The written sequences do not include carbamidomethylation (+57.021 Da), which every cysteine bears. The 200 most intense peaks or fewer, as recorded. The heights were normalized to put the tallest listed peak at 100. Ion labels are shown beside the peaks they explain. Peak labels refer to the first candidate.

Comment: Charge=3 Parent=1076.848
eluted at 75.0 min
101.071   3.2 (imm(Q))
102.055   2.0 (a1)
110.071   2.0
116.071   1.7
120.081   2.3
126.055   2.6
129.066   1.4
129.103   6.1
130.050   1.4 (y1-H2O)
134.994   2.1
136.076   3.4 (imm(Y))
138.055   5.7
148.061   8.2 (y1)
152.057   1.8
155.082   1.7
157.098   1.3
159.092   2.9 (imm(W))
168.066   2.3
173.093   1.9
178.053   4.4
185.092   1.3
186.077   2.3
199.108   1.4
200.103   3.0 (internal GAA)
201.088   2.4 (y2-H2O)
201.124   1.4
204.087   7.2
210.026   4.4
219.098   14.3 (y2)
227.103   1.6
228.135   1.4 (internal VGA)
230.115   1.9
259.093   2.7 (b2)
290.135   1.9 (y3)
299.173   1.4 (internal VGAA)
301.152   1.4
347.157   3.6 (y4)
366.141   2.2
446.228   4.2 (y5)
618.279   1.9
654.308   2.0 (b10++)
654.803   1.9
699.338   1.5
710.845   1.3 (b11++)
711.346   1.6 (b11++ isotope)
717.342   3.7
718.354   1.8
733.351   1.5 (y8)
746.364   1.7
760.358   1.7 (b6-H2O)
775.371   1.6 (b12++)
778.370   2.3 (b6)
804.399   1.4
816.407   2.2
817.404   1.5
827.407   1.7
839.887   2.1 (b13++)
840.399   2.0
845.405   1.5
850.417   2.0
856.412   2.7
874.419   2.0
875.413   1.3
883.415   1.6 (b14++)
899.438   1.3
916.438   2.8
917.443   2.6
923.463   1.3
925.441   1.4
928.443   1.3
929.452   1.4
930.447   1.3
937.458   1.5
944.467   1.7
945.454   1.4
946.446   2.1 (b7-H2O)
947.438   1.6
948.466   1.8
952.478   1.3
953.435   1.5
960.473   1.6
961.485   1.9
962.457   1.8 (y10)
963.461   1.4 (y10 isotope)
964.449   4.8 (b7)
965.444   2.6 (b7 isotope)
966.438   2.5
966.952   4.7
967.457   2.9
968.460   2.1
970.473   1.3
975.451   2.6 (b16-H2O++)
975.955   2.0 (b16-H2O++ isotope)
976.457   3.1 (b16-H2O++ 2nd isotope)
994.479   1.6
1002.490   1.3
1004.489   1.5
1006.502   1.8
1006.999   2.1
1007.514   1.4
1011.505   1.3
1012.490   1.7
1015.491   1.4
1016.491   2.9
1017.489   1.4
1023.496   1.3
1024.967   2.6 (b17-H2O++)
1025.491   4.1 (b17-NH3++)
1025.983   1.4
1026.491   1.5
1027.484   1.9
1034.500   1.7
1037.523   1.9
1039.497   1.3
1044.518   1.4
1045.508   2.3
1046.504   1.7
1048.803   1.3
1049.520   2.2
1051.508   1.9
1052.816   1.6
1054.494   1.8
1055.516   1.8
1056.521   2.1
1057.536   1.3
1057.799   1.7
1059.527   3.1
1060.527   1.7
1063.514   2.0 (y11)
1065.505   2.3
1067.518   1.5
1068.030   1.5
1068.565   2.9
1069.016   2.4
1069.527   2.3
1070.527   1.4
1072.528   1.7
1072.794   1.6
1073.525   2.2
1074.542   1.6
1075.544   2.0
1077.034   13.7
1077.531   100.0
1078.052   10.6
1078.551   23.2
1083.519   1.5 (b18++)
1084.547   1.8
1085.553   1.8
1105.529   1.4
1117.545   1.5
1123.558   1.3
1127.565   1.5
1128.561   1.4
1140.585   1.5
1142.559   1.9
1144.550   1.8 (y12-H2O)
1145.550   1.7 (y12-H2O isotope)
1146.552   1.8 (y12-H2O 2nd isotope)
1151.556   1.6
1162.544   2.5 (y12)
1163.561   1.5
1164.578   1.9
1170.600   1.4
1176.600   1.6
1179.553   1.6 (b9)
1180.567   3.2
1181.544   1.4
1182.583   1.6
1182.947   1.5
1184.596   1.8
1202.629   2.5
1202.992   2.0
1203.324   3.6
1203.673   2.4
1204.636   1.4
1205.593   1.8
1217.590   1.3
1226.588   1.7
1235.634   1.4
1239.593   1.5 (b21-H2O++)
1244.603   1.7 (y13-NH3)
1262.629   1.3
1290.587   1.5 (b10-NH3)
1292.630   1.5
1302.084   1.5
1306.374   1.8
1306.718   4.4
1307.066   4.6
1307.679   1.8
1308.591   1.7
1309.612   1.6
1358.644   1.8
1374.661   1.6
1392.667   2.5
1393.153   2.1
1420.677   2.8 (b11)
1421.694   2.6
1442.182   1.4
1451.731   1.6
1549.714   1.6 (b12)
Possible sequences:
  EELDKYWSQQIEESTTVVTTQSAEVGAAE [99%]
Elemental formula: C138H214N34O55; Monoisotopic mass: 3227.4994 Da; Intensity explained: 21%; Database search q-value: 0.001; Protein match: Keratin, type I cytoskeletal 18 (KRT18, P05783); Residues: 265-293; Taxon: Homo sapiens; Measured neutral mass: 3227.522 Da; Cleavage: one end was not made by the enzyme; Order taken from the database: L3-Y6, S8-Q9, T15-V17, T20-Q21, S22-E24

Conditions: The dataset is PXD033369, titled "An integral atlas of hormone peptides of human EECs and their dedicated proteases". The sample is from Homo sapiens. The digestion used trypsin. Instrument: Orbitrap Exploris 480.